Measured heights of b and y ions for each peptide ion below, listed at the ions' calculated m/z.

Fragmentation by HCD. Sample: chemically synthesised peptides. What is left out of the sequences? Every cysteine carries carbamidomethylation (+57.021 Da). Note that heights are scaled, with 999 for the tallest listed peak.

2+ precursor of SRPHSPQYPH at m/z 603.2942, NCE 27
* 156.077 -> 184 <y1>
* 244.140 -> 147 <b2>
* 253.130 -> 999 <y2>
* 341.193 -> 12 <b3>
* 395.701 -> 121 <b7++>
* 416.193 -> 107 <y3>
* 477.233 -> 298 <b8++>
* 478.252 -> 90 <b4>
* 481.728 -> 20 <y8++>
* 525.759 -> 187 <b9++>
* 565.284 -> 211 <b5>
* 641.304 -> 158 <y5>
* 728.336 -> 53 <y6>
* 790.395 -> 215 <b7>
* 953.459 -> 979 <b8>
* 962.448 -> 159 <y8>
* 1050.512 -> 17 <b9>

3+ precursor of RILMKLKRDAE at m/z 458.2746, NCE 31
* 148.060 -> 510 <y1>
* 219.098 -> 105 <y2>
* 270.192 -> 74 <b2>
* 309.664 -> 62 <y5++>
* 321.710 -> 29 <b5++>
* 366.206 -> 537 <y6++>
* 378.252 -> 338 <b6++>
* 383.277 -> 425 <b3>
* 430.253 -> 159 <y7++>
* 442.299 -> 63 <b7++>
* 490.226 -> 225 <y4>
* 495.774 -> 44 <y8++>
* 514.317 -> 762 <b4>
* 552.316 -> 69 <y9++>
* 577.863 -> 218 <b9++>
* 608.858 -> 74 <y10++>
* 613.382 -> 167 <b10++>
* 618.321 -> 999 <y5>
* 642.412 -> 619 <b5>
* 731.405 -> 823 <y6>
* 859.500 -> 157 <y7>
* 990.540 -> 26 <y8>

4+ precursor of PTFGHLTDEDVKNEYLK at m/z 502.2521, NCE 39
* 147.113 -> 999 <y1>
* 199.108 -> 287 <b2>
* 260.197 -> 383 <y2>
* 270.632 -> 196 <b5++>
* 327.174 -> 49 <b6++>
* 377.698 -> 64 <b7++>
* 397.724 -> 230 <y6++>
* 403.198 -> 79 <b4>
* 423.260 -> 251 <y3>
* 435.211 -> 128 <b8++>
* 447.258 -> 220 <y7++>
* 499.733 -> 34 <b9++>
* 540.257 -> 436 <b5>
* 552.303 -> 138 <y4>
* 554.277 -> 30 <y14+++>
* 557.246 -> 121 <b10++>
* 569.293 -> 36 <y9++>
* 626.806 -> 28 <y10++>
* 653.341 -> 95 <b6>
* 666.346 -> 614 <y5>
* 677.330 -> 105 <y11++>
* 733.872 -> 34 <y12++>
* 794.441 -> 324 <y6>
* 869.415 -> 64 <b8>
* 893.509 -> 72 <y7>
* 1008.536 -> 63 <y8>
* 1113.485 -> 97 <b10>

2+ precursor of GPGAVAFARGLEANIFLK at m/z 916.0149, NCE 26
* 147.113 -> 267 <y1>
* 260.197 -> 570 <y2>
* 283.140 -> 76 <b4>
* 382.208 -> 115 <b5>
* 407.265 -> 667 <y3>
* 634.392 -> 75 <y5>
* 656.344 -> 749 <b14++>
* 705.429 -> 354 <y6>
* 712.886 -> 999 <b15++>
* 786.420 -> 931 <b16++>
* 827.452 -> 191 <b9>
* 834.472 -> 246 <y7>
* 842.962 -> 608 <b17++>
* 884.474 -> 116 <b10>
* 997.558 -> 76 <b11>
* 1004.578 -> 88 <y9>
* 1126.600 -> 439 <b12>
* 1197.637 -> 106 <b13>
* 1311.680 -> 198 <b14>
* 1424.765 -> 471 <b15>
* 1571.833 -> 292 <b16>

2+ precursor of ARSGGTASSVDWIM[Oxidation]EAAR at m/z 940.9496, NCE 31
* 175.119 -> 190 <y1>
* 228.146 -> 66 <b2>
* 246.156 -> 25 <y2>
* 315.178 -> 25 <b3>
* 317.193 -> 184 <y3>
* 446.236 -> 47 <y4>
* 495.236 -> 21 <b11++>
* 588.276 -> 28 <b12++>
* 601.305 -> 36 <b7>
* 644.818 -> 24 <b13++>
* 688.337 -> 25 <b8>
* 706.355 -> 27 <y6>
* 782.857 -> 27 <b15++>
* 874.438 -> 60 <b10>
* 892.435 -> 446 <y7>
* 989.465 -> 999 <b11>
* 1007.461 -> 37 <y8>
* 1175.544 -> 80 <b12>
* 1193.562 -> 23 <y10>
* 1280.594 -> 44 <y11>
* 1288.628 -> 88 <b13>
* 1351.631 -> 30 <y12>
* 1435.663 -> 25 <b14>
* 1564.706 -> 27 <b15>
* 1653.754 -> 29 <y16>

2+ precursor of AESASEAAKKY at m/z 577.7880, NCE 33
* 182.081 -> 137 <y1>
* 201.087 -> 931 <b2>
* 288.119 -> 496 <b3>
* 310.176 -> 294 <y2>
* 359.156 -> 208 <b4>
* 398.714 -> 111 <y7++>
* 434.232 -> 83 <y8++>
* 438.271 -> 240 <y3>
* 446.188 -> 108 <b5>
* 477.748 -> 630 <y9++>
* 487.251 -> 89 <b10++>
* 509.308 -> 88 <y4>
* 542.269 -> 153 <y10++>
* 580.345 -> 319 <y5>
* 709.388 -> 180 <y6>
* 796.420 -> 665 <y7>
* 867.457 -> 332 <y8>
* 954.489 -> 999 <y9>

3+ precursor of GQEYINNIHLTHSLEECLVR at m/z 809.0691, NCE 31
* 175.119 -> 320 <y1>
* 186.087 -> 999 <b2>
* 315.130 -> 556 <b3>
* 478.193 -> 101 <b4>
* 547.302 -> 118 <y4>
* 622.309 -> 141 <y10++>
* 676.345 -> 217 <y5>
* 747.380 -> 532 <y12++>
* 805.387 -> 169 <y6>
* 860.944 -> 159 <y14++>
* 917.965 -> 503 <y15++>
* 918.471 -> 585 <y7>
* 974.507 -> 500 <y16++>
* 1005.503 -> 446 <y8>
* 1056.039 -> 492 <y17++>
* 1142.562 -> 331 <y9>
* 1243.610 -> 605 <y10>
* 1356.694 -> 264 <y11>
* 1493.753 -> 106 <y12>

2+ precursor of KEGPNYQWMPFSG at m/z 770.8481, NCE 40
* 163.071 -> 610 <y2>
* 258.145 -> 145 <b2>
* 310.140 -> 495 <y3>
* 345.166 -> 30 <b6++>
* 407.193 -> 999 <y4>
* 412.219 -> 27 <b4>
* 502.235 -> 59 <b8++>
* 526.262 -> 203 <b5>
* 538.233 -> 92 <y5>
* 689.325 -> 393 <b6>
* 817.384 -> 544 <b7>
* 1003.463 -> 264 <b8>
* 1134.504 -> 151 <b9>

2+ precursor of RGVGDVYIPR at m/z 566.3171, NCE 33
* 175.119 -> 332 <y1>
* 272.172 -> 324 <y2>
* 292.661 -> 11 <b6++>
* 370.220 -> 34 <b4>
* 385.256 -> 47 <y3>
* 479.261 -> 15 <b9++>
* 485.247 -> 943 <b5>
* 548.319 -> 105 <y4>
* 584.315 -> 309 <b6>
* 647.388 -> 999 <y5>
* 747.378 -> 524 <b7>
* 762.414 -> 39 <y6>
* 819.436 -> 145 <y7>
* 860.462 -> 522 <b8>
* 918.504 -> 76 <y8>
* 957.515 -> 94 <b9>
* 975.526 -> 379 <y9>

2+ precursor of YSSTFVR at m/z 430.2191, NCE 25
* 175.119 -> 54 <y1>
* 251.103 -> 258 <b2>
* 261.655 -> 3 <y4++>
* 274.187 -> 41 <y2>
* 338.135 -> 4 <b3>
* 421.256 -> 120 <y3>
* 522.303 -> 164 <y4>
* 609.336 -> 999 <y5>
* 696.367 -> 840 <y6>

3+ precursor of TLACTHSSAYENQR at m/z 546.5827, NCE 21
* 175.119 -> 4 <y1>
* 215.139 -> 196 <b2>
* 286.176 -> 14 <b3>
* 303.178 -> 5 <y2>
* 342.660 -> 5 <b6++>
* 355.167 -> 9 <y5++>
* 386.176 -> 4 <b7++>
* 417.220 -> 11 <y3>
* 429.692 -> 7 <b8++>
* 446.207 -> 3 <b4>
* 465.211 -> 5 <b9++>
* 546.247 -> 418 <y9++>
* 596.771 -> 22 <y10++>
* 611.264 -> 4 <b11++>
* 668.285 -> 5 <b12++>
* 676.786 -> 72 <y11++>
* 684.313 -> 3 <b6>
* 709.326 -> 21 <y5>
* 712.305 -> 999 <y12++>
* 768.847 -> 36 <y13++>
* 780.363 -> 8 <y6>
* 867.396 -> 6 <y7>
* 929.415 -> 5 <b9>
* 954.428 -> 6 <y8>

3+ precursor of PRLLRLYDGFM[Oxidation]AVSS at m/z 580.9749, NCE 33
* 106.050 -> 170 <y1>
* 193.082 -> 401 <y2>
* 254.161 -> 34 <b2>
* 456.793 -> 16 <b7++>
* 514.306 -> 324 <b8++>
* 542.817 -> 247 <b9++>
* 616.351 -> 999 <b10++>
* 689.869 -> 733 <b11++>
* 725.387 -> 815 <b12++>
* 774.921 -> 233 <b13++>
* 818.437 -> 40 <b14++>

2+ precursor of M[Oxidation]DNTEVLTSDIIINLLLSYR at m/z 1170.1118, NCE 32
* 175.119 -> 660 <y1>
* 263.070 -> 468 <b2>
* 338.182 -> 358 <y2>
* 377.113 -> 536 <b3>
* 425.214 -> 685 <y3>
* 478.160 -> 435 <b4>
* 538.298 -> 779 <y4>
* 607.203 -> 561 <b5>
* 651.382 -> 620 <y5>
* 706.271 -> 305 <b6>
* 764.466 -> 157 <y6>
* 878.509 -> 960 <y7>
* 991.594 -> 999 <y8>
* 1104.678 -> 798 <y9>
* 1217.762 -> 358 <y10>
* 1332.789 -> 419 <y11>
* 1419.821 -> 732 <y12>
* 1520.868 -> 834 <y13>
* 1633.952 -> 761 <y14>
* 1733.021 -> 96 <y15>

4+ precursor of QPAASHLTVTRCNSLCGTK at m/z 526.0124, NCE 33
* 147.113 -> 270 <y1>
* 226.119 -> 19 <b2>
* 248.160 -> 41 <y2>
* 305.182 -> 79 <y3>
* 465.213 -> 128 <y4>
* 546.279 -> 32 <b15+++>
* 549.608 -> 228 <y14+++>
* 578.297 -> 29 <y5>
* 578.619 -> 254 <y15+++>
* 598.779 -> 140 <y10++>
* 602.298 -> 219 <y16+++>
* 625.977 -> 418 <y17+++>
* 648.313 -> 237 <y11++>
* 658.328 -> 42 <y18+++>
* 698.837 -> 999 <y12++>
* 755.379 -> 640 <y13++>
* 806.416 -> 32 <b8>
* 823.909 -> 43 <y14++>
* 867.425 -> 77 <y15++>